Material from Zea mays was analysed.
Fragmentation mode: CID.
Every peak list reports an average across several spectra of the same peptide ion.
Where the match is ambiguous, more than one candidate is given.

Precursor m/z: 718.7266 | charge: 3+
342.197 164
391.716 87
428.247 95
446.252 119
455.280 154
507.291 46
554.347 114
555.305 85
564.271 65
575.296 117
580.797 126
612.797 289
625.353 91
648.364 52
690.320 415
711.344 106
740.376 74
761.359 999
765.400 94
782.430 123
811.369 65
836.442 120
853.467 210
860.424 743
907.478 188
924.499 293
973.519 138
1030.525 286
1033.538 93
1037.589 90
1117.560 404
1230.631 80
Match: LDILVNNAAISGIVADEEGLK
Estimated confidence: 99%
Calculated mass: 2153.1580 Da
Intensity explained: 81%
Residues whose order the peaks leave open: L1-I3, E18-K21
Ion assignments:
342.197  b(3)
428.247  y(4)-18
446.252  y(4)
455.280  b(4)
554.347  b(5)
575.296  y(5)
690.320  y(6)
761.359  y(7)
765.400  b(7)-17
782.430  b(7)
836.442  b(8)-17
853.467  b(8)
860.424  y(8)
907.478  b(9)-17
924.499  b(9)
973.519  y(9)
1030.525  y(10)
1037.589  b(10)
1117.560  y(11)
1230.631  y(12)